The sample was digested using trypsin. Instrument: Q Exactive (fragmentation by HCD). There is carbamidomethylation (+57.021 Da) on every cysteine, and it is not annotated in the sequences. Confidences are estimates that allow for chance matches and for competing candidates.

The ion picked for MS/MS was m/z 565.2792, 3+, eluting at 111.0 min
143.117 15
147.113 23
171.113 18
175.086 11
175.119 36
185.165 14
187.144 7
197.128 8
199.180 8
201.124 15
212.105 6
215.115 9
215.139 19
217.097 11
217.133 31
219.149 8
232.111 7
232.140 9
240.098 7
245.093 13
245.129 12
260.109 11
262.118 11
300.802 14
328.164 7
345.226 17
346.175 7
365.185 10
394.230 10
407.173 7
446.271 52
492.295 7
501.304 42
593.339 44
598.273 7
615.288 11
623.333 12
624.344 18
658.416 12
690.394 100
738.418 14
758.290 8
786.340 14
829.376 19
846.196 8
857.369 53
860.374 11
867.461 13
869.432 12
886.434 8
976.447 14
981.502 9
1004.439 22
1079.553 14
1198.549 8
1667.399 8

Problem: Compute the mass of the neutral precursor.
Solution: 1692.816 Da, calculated as (m/z − 1.00728) × 3.

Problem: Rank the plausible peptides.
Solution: VCFAHGGGAFPFTIGR [firm]

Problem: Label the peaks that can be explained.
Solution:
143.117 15 internal-IG-28
147.113 23 ?
171.113 18 internal-IG
175.086 11 ?
175.119 36 y1
185.165 14 ?
187.144 7 internal-TI-28
197.128 8 internal-TI-18
199.180 8 ?
201.124 15 ?
212.105 6 ?
215.115 9 y2-17
215.139 19 internal-TI
217.097 11 ?
217.133 31 internal-FP-28
219.149 8 ?
232.111 7 a2
232.140 9 y2
240.098 7 ?
245.093 13 ?
245.129 12 internal-FP
260.109 11 b2
262.118 11 ?
300.802 14 ?
328.164 7 internal-PFT-18
345.226 17 y3
346.175 7 internal-PFT
365.185 10 ?
394.230 10 ?
407.173 7 b3
446.271 52 y4
492.295 7 ?
501.304 42 ?
593.339 44 y5
598.273 7 ?
615.288 11 ?
623.333 12 ?
624.344 18 ?
658.416 12 ?
690.394 100 y6
738.418 14 ?
758.290 8 ?
786.340 14 b8
829.376 19 a9
846.196 8 ?
857.369 53 b9
860.374 11 ?
867.461 13 ?
869.432 12 ?
886.434 8 ?
976.447 14 a10
981.502 9 ?
1004.439 22 b10
1079.553 14 y11
1198.549 8 ?
1667.399 8 ?